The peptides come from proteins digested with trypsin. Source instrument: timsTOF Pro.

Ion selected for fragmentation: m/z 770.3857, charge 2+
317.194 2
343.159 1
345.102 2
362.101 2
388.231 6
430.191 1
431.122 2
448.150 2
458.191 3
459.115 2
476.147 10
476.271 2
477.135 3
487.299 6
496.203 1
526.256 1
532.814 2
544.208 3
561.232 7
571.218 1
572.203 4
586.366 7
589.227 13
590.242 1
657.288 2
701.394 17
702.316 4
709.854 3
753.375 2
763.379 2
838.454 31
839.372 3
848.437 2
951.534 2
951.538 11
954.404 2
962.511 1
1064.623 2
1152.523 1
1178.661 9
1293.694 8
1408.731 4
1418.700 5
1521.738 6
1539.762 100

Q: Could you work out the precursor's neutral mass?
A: Take the m/z, subtract 1.00728, multiply what remains by 2, and you get 1538.757 Da.

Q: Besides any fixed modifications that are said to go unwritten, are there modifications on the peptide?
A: No, none to report.

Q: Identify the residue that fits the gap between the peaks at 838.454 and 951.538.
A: It works out to 113.084, which fits leucine or isoleucine (L/I) (residue mass 113.084).

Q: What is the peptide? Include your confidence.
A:
* MDDNLLHDVVAAAR 99%

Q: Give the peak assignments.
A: y3 = 317.194; DNL internal = 343.159; DDN internal = 345.102; b3 = 362.101; y4 = 388.231; a4 = 448.150; DDNL internal = 458.191; b4-17 = 459.115; b4 = 476.147; y9(2+) = 476.271; y5 = 487.299; y10(2+) = 532.814; a5 = 561.232; b5-18 = 571.218; b5-17 = 572.203; y6 = 586.366; b5 = 589.227; y7 = 701.394; b6 = 702.316; y8 = 838.454; b7 = 839.372; y9 = 951.538; b8 = 954.404; y10 = 1064.623; b10 = 1152.523; y11 = 1178.661; y12 = 1293.694; y13 = 1408.731; precursor = 1539.762